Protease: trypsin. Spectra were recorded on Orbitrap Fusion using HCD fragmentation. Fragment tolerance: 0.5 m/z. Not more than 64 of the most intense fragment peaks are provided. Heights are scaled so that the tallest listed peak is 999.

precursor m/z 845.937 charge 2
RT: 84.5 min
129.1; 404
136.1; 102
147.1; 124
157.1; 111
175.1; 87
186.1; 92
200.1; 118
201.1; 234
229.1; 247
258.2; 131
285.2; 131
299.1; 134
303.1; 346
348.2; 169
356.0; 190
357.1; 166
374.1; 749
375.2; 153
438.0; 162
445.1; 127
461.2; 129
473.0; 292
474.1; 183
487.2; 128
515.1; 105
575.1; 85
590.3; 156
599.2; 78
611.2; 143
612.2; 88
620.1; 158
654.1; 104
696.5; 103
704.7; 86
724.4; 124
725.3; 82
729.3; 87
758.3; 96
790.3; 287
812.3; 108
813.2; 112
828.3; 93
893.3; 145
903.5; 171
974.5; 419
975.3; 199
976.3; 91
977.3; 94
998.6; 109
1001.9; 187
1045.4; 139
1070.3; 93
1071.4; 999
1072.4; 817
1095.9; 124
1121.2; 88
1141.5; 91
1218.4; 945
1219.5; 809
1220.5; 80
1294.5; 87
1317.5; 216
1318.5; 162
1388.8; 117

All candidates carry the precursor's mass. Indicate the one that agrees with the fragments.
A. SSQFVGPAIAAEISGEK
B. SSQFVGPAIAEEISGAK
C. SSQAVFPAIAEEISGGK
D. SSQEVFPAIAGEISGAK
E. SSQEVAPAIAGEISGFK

SSQAVFPAIAEEISGGK, labeled C. The b and y ion matches total 4 for A, 4 for B, 16 for C, 4 for D and 6 for E.

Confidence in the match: 0.99
Identified fragments: {"348.2": "y4", "461.2": "y5", "590.3": "y6", "790.3": "y8", "903.5": "y9", "974.5": "y10", "1071.4": "y11", "1218.4": "y12", "1317.5": "y13", "1388.8": "y14", "175.1": "b2", "303.1": "b3", "374.1": "b4", "473.0": "b5", "620.1": "b6", "129.1": "y1-H2O", "186.1": "y2-H2O", "157.1": "b2-H2O", "285.2": "b3-H2O", "356.0": "b4-H2O", "445.1": "a5", "147.1": "y1 or a2", "375.2": "b4+i", "975.3": "y10+i", "1072.4": "y11+i", "1219.5": "y12+i", "1318.5": "y13+i"}